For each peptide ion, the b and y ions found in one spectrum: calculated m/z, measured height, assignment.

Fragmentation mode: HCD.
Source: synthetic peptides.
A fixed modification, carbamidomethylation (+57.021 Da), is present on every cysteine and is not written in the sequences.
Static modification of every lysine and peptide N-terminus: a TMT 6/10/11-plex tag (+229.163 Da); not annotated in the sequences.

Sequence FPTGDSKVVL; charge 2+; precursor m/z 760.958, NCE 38
231.170	70	y2
377.239	999	b1
474.291	30	b2
572.842	30	y9(2+)
575.339	40	b3
596.342	220	b7(2+)
645.877	240	b8(2+)
687.497	40	y4
695.411	170	b9(2+)
747.387	210	b5
774.529	220	y5
834.419	20	b6
889.556	20	y6
946.577	60	y7
1047.625	40	y8
1144.677	410	y9

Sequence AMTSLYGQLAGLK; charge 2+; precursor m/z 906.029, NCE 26
301.207	320	b1
376.276	999	y1
432.248	320	b2
489.360	190	y2
533.295	330	b3
546.381	649	y3
617.418	519	y4
620.328	270	b4
730.502	330	y5
733.412	619	b5
858.561	130	y6
896.475	969	b6
915.582	609	y7
953.496	190	b7
1078.646	519	y8
1081.555	300	b8
1191.730	150	y9
1194.639	320	b9
1265.676	370	b10
1278.762	260	y10
1322.698	120	b11
1379.810	180	y11
1435.782	320	b12
1510.850	160	y12

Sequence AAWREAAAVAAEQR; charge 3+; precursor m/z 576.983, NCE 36
175.119	428	y1
303.178	999	y2
357.716	214	b4(2+)
372.244	143	b2
422.237	71	b5(2+)
493.274	71	b7(2+)
503.257	143	y4
528.793	285	b8(2+)
558.324	143	b3
574.294	428	y5
578.327	500	b9(2+)
613.846	714	b10(2+)
649.364	642	b11(2+)
673.363	214	y6
713.886	642	b12(2+)
714.871	214	y13(2+)
744.400	214	y7
777.915	143	b13(2+)
815.437	143	y8
886.474	143	y9
1015.517	71	y10

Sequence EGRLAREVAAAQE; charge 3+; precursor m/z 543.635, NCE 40
148.060	342	y1
276.119	68	y2
286.671	178	b3(2+)
359.213	219	b1
456.782	178	b6(2+)
521.304	150	b7(2+)
570.838	178	b8(2+)
606.357	616	b9(2+)
635.847	96	y12(2+)
641.875	999	b10(2+)
677.394	753	b11(2+)
741.423	178	b12(2+)
1057.564	55	y10

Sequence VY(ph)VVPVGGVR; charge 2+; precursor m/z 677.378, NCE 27
175.119	400	y1
329.239	430	b1
331.209	110	y3
388.230	280	y4
572.268	70	b2
584.352	659	y6
671.337	180	b3
683.420	110	y7
770.405	999	b4
782.488	70	y8
966.526	290	b6
1023.548	90	b7
1025.518	270	y9
1179.638	220	b9

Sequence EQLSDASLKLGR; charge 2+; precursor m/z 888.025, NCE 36
175.119	230	y1
232.140	50	y2
345.224	70	y3
359.213	579	b1
487.271	410	b2
588.351	50	y9(2+)
600.355	230	b3
687.387	120	b4
702.482	80	y4
708.922	120	y11(2+)
715.916	140	b9(2+)
772.458	70	b10(2+)
800.969	130	b11(2+)
802.414	779	b5
815.566	50	y5
873.452	90	b6
902.598	80	y6
960.484	120	b7
973.636	999	y7
1088.662	170	y8
1175.695	390	y9
1288.779	230	y10
1416.837	170	y11
1430.826	50	b9
1600.931	170	b11

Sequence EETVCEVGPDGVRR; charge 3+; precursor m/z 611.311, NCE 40
175.119	719	y1
244.159	999	y4(2+)
350.198	170	y6(2+)
359.213	170	b1
378.709	260	y7(2+)
428.243	210	y8(2+)
487.310	280	y4
488.255	350	b2
572.780	60	y10(2+)
589.303	959	b3
602.337	20	y5
672.838	50	y12(2+)
688.371	779	b4
699.390	120	y6
737.359	40	y13(2+)
756.411	170	y7
829.406	40	b13(2+)
848.402	430	b5
977.445	519	b6
1076.513	70	b7
1133.535	50	b8
1144.553	20	y10
1345.614	40	b10

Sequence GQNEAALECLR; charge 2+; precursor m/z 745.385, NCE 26
175.119	903	y1
287.192	315	b1
288.203	137	y2
415.250	329	b2
448.234	958	y3
529.293	233	b3
577.276	137	y4
602.293	55	y10(2+)
658.336	766	b4
690.360	178	y5
729.373	506	b5
761.397	260	y6
800.410	958	b6
832.435	684	y7
913.494	602	b7
961.477	164	y8
1042.537	999	b8
1075.520	260	y9
1202.567	342	b9
1203.579	315	y10
1315.651	397	b10

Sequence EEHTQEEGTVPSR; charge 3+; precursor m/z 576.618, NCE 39
175.119	340	y1
180.106	30	y3(2+)
262.151	60	y2
313.161	689	b3(2+)
359.213	939	b1
363.685	629	b4(2+)
427.714	310	b5(2+)
458.272	260	y4
488.255	999	b2
492.235	300	b6(2+)
556.757	120	b7(2+)
585.267	90	b8(2+)
616.341	929	y6
625.314	649	b3
726.362	180	b4
745.384	599	y7
777.368	50	b12(2+)
854.421	40	b5
874.427	599	y8
1002.485	190	y9
1103.533	30	y10

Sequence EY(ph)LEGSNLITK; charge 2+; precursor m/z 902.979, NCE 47
359.213	999	b1
376.276	989	y1
477.323	430	y2
590.407	120	y3
602.242	549	b2
703.492	50	y4
715.327	210	b3
844.369	240	b4
901.391	90	b5
988.423	40	b6
1102.466	170	b7

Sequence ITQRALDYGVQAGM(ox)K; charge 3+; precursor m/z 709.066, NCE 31
376.276	200	y1
514.309	999	b7(2+)
580.333	100	y3
624.351	100	b9(2+)
651.370	100	y4
673.885	200	b10(2+)
737.914	400	b11(2+)
773.433	200	b12(2+)
1098.582	200	y8

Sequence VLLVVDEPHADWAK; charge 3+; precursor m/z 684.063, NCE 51
329.239	839	b1
376.276	280	y1
442.323	999	b2
447.313	230	y2
555.407	969	b3
633.392	140	y3
654.475	430	b4
748.419	50	y4
753.544	50	b5
819.456	40	y5
868.570	150	b6
997.613	20	b7

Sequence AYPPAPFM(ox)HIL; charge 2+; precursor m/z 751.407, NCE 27
245.186	15	y2
301.207	89	b1
382.245	209	y3
464.271	358	b2
529.280	30	y4
561.323	45	b3
629.318	984	b9(2+)
685.860	999	b10(2+)
729.413	537	b5
773.401	164	y6
973.534	75	b7
1038.544	104	y9
1120.570	179	b8

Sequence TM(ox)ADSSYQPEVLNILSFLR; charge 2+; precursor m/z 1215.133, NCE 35
175.119	210	y1
288.203	40	y2
331.218	230	b1
435.271	60	y3
478.253	60	b2
522.303	120	y4
549.290	40	b3
635.388	120	y5
664.317	250	b4
748.472	70	y6
751.349	60	b5
838.381	90	b6
862.515	130	y7
975.599	160	y8
1001.445	110	b7
1074.667	210	y9
1129.503	360	b8
1203.710	50	y10
1300.762	999	y11
1428.821	240	y12
1454.667	50	b11
1567.751	30	b12
1591.884	180	y13
1678.916	170	y14
1681.794	20	b13
1765.948	539	y15
1794.878	10	b14
1880.975	90	y16
1952.012	90	y17